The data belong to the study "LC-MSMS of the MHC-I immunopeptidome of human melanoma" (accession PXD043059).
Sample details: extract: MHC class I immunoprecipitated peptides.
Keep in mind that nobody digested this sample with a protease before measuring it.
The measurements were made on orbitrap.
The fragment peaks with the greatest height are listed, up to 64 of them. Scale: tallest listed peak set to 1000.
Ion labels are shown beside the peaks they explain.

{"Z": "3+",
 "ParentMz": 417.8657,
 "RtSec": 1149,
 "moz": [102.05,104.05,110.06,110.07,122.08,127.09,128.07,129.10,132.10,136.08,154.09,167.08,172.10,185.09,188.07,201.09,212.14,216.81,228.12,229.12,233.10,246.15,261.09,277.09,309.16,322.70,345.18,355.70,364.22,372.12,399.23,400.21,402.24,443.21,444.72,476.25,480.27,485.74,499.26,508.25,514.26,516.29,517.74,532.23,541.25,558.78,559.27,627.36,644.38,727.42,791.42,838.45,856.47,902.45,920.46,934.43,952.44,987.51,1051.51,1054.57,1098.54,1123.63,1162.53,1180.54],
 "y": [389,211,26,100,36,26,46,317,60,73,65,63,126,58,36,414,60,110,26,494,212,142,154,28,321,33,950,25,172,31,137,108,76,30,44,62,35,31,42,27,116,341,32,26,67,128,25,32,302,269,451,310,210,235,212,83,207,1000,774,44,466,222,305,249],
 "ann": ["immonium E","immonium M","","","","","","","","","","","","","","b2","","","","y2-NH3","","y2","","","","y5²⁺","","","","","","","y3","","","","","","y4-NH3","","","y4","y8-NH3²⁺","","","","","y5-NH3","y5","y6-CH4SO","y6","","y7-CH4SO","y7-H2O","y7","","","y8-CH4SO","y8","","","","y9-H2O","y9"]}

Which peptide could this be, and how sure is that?
#1 AEMEM[Oxidation]KNRQV (secure, 99%)

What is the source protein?
Crooked neck-like protein 1 (CRNKL1, Q9BZJ0), residues 283 to 292.

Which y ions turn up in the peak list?
y2, y3, y4, y5, y6, y7, y8 and y9.